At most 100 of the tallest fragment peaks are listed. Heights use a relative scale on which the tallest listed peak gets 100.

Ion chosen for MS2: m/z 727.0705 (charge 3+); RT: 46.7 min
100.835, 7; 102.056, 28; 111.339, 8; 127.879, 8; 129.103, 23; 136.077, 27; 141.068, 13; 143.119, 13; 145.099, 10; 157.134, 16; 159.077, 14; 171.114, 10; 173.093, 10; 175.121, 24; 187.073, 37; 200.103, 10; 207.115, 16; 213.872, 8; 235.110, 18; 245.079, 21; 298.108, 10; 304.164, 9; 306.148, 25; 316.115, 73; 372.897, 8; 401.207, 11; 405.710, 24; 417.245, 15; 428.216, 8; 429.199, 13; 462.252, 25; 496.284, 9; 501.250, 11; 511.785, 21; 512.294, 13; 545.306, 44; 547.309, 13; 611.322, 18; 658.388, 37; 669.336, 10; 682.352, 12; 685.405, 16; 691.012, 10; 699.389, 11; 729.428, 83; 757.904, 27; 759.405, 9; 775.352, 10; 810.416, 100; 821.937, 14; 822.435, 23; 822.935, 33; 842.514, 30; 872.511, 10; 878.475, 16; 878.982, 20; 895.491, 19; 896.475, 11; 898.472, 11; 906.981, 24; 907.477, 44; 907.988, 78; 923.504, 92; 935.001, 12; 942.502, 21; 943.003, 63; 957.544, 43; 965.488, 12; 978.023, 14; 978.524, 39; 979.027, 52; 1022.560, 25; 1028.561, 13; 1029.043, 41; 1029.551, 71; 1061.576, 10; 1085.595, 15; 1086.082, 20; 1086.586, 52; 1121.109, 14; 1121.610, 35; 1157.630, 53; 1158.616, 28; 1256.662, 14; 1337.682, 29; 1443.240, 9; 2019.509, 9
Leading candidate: RPEIDAQLVAEN(+0.98)IALQLER 99%
Modifications: deamidation on N12 | Formula: C94H159N27O32 | Calculated mass: 2178.1644 Da | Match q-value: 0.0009 | From protein: Small ribosomal subunit protein uS3 (rpsC, A0A4P6HMI5) | Position in protein: 107-125 | Order taken from the database: R1-I4
Matched peaks: 175.121 is y1 +R, 304.164 is y2 +E, 417.245 is y3 +L, 545.306 is y4 +Q, 658.388 is y5 +L, 729.428 is y6 +A, 842.514 is y7 +I, 957.544 is y8 +N(+0.98), 1086.586 is y9 +E, 1157.630 is y10 +A, 1256.662 is y11 +V, 496.284 is b4, 611.322 is b5 +D, 682.352 is b6 +A, 810.416 is b7 +Q, 405.710 is b7^2+, 923.504 is b8 +L, 462.252 is b8^2+, 1022.560 is b9 +V, 511.785 is b9^2+, 547.309 is b10^2+ +A, 1337.682 is b12 +EN(+0.98), 669.336 is b12^2+, 316.115 is int. AEN(+0.98), 428.216 is int. IDAQ, 429.199 is int. EIDA, 102.056 is imm E

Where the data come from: Sample details: material: cells; genotype: wild type; treatment: electron donor: methanol; dose: 20 mM; medium: sulfate basal medium with cobalt and vitamin B12; time: mid-exponential phase. The peptides result from digestion with trypsin. Recorded with HCD fragmentation (instrument: Orbitrap Exploris 480).